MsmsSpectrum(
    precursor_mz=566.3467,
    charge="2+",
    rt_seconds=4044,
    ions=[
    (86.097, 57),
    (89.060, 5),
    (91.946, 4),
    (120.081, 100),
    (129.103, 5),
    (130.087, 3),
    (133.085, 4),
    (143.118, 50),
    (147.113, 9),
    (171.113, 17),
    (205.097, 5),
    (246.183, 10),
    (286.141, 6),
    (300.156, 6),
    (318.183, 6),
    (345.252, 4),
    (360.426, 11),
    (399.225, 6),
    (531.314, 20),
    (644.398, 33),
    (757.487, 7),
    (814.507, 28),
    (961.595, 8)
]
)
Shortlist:
1. GLFGILGEVVK, probability 99%
Mods: none
Molecular formula: C54H90N12O14
Calculated mass: 1130.6699 Da
Precursor error: +7.9 ppm
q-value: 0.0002
Protein match: Uncharacterized protein DDB_G0288155 (DDB_G0288155, Q54JC2)
Species: Dictyostelium discoideum
Interpreted peaks: 86.097 = imm L/I | 120.081 = imm F | 129.103 = y1-H2O | 130.087 = y1-NH3 | 143.118 = a2 | 147.113 = y1 | 171.113 = b2 | 205.097 = FG internal | 246.183 = y2 | 286.141 = GEV internal | 300.156 = LGE internal | 318.183 = b3 | 345.252 = y3 | 399.225 = LGEV internal | 531.314 = y5 | 644.398 = y6 | 757.487 = y7 | 814.507 = y8

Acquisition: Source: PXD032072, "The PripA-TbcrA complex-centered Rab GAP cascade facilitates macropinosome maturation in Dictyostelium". Sample organism: Dictyostelium discoideum. enzyme=trypsin. Fragment spectra were generated by HCD and measured on Q Exactive.